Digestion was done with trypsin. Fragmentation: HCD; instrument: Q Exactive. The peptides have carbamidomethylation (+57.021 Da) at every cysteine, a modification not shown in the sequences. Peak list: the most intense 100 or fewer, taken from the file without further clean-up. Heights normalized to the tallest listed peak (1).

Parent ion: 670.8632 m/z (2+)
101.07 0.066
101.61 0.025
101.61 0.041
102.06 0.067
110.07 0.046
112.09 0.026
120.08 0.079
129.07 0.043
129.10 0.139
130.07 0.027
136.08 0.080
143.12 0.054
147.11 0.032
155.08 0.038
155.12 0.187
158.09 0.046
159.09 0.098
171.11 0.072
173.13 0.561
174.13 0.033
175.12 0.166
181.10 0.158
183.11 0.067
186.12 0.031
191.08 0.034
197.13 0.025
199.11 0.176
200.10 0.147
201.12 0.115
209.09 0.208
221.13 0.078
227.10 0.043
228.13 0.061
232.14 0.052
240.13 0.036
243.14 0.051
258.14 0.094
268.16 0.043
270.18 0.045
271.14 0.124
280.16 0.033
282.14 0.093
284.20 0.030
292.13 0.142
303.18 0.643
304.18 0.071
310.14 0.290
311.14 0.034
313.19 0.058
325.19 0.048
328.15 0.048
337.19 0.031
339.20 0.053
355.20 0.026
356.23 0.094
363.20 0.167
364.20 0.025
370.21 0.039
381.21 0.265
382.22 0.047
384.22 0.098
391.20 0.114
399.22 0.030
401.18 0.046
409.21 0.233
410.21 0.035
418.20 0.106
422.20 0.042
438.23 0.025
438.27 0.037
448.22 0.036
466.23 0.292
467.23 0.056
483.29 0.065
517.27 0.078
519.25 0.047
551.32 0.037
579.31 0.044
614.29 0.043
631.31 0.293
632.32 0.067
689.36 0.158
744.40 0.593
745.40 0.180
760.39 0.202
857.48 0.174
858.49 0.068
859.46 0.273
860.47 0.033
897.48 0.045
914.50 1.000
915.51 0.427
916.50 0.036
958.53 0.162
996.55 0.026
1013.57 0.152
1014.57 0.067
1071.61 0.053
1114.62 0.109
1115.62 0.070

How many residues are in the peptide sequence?
13 amino acid residues.

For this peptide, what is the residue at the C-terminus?
R, that is, arginine.

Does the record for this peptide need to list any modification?
Modifications to report: none.

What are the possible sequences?
1) EPTVGILNVDGAR (0.99)

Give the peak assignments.
101.07 (GA-CO internal); 102.06 (a1); 112.09 (immonium R-NH3); 129.07 (GA internal); 143.12 (GI-CO internal); 158.09 (y1-NH3); 171.11 (GI internal); 173.13 (TV-CO internal); 174.13 (TV-CO internal 13C); 175.12 (y1); 183.11 (TV-H2O internal); 199.11 (a2); 201.12 (TV internal); 209.09 (b2-H2O); 227.10 (b2); 228.13 (LN internal); 240.13 (TVG-H2O internal); 258.14 (TVG internal); 270.18 (VGI internal); 284.20 (GIL internal); 303.18 (y3); 304.18 (y3 13C); 310.14 (b3-H2O); 311.14 (b3-H2O 13C); 328.15 (b3); 355.20 (PTVG internal); 401.18 (y4-NH3); 409.21 (b4-H2O); 410.21 (b4-H2O 13C); 418.20 (y4); 466.23 (b5-H2O); 467.23 (b5-H2O 13C); 517.27 (y5); 579.31 (b6-H2O); 614.29 (y6-NH3); 631.31 (y6); 632.32 (y6 13C); 744.40 (y7); 745.40 (y7 13C); 857.48 (y8); 858.49 (y8 13C); 897.48 (y9-NH3); 914.50 (y9); 915.51 (y9 13C); 916.50 (y9 13C2); 996.55 (y10-NH3); 1013.57 (y10); 1014.57 (y10 13C); 1114.62 (y11); 1115.62 (y11 13C)

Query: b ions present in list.
b2 and b3.

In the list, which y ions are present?
y1, y3, y4, y5, y6, y7, y8, y9, y10 and y11.

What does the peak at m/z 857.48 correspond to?
For m/z 857.48, the assignment is y8: the last 8 residues (ILNVDGAR), charge 1+.

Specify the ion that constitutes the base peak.
The peak at m/z 914.50 is the ion y9, which here means the last 9 residues (GILNVDGAR), charge 1+.